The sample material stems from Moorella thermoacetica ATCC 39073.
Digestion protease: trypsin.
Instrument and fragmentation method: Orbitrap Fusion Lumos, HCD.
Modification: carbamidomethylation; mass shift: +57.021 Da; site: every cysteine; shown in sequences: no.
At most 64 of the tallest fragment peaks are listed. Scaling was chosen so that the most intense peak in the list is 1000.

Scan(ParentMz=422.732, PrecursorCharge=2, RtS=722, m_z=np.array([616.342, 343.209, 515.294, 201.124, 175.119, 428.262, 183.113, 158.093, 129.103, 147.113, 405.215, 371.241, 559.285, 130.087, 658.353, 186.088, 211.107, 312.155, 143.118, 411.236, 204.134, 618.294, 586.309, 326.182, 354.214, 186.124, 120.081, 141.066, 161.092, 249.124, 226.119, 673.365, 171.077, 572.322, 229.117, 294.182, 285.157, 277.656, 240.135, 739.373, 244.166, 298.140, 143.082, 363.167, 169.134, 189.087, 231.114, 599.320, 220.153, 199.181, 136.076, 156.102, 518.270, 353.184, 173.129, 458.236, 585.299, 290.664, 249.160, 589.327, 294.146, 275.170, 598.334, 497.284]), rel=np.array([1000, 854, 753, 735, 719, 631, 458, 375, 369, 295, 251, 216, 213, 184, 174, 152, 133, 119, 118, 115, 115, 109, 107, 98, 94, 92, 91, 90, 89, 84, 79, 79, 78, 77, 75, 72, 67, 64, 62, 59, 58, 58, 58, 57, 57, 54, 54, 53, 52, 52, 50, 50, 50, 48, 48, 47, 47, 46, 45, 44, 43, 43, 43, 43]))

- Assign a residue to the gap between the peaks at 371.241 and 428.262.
  That is a gap of 57.021, so it matches glycine (G) (residue mass 57.021).

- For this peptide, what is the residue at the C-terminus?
  Residue: arginine (R).

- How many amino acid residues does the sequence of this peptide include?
  8 residues in total.

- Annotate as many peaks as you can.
  y1-NH3 = 158.093 | internal TS-CO = 161.092 | internal TS-H2O = 171.077 | y1 = 175.119 | internal TS = 189.087 | a2 = 201.124 | b2-H2O = 211.107 | b2 = 229.117 | b3-H2O = 312.155 | y3-NH3 = 354.214 | y3 = 371.241 | y4-NH3 = 411.236 | y4 = 428.262 | y5-H2O = 497.284 | y5 = 515.294 | y6-H2O = 598.334 | y6-NH3 = 599.320 | y6 = 616.342

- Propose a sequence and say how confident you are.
  EVTSGPVR (99%)
Likely co-fragmented peptide: NAVTDPAR, charge 2, m/z 422.22; its peaks: b2 = 186.088 | b3 = 285.157 | y3 = 343.209 | y4 = 458.236 | y5 = 559.285 | y6 = 658.353